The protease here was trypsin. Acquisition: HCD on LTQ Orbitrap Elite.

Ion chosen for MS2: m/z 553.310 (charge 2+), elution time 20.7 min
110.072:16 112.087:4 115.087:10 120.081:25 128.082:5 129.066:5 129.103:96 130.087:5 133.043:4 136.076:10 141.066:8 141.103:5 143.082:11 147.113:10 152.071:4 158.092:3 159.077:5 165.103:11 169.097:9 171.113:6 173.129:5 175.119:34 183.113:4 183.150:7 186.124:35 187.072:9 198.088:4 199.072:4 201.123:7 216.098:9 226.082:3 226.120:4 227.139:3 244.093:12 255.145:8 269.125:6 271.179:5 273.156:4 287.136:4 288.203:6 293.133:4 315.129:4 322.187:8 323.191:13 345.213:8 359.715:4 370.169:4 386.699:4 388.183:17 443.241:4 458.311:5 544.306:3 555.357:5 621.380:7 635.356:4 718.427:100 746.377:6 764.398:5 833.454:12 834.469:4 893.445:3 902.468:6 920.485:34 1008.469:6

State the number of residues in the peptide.
Length: 10 residues.

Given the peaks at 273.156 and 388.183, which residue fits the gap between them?
Gap 115.027: aspartate (D), residue mass 115.027.

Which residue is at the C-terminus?
Arginine (R)

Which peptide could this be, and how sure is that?
GKSDPYGIIR
Reliability: very high, 99%
Alternatives: none found

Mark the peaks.
ion	m/z
imm R-NH3	112.087
imm Y	136.076
y1-NH3	158.092
b2-NH3	169.097
internal-GI	171.113
y1	175.119
b2	186.124
b3-H2O	255.145
y2-NH3	271.179
b3	273.156
y2	288.203
y6++	359.715
b4-H2O	370.169
b4	388.183
y4	458.311
y6	718.427
y7	833.454
y8-H2O	902.468
y8	920.485

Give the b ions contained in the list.
b2, b3 and b4.

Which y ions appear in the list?
y1, y2, y4, y6, y7 and y8.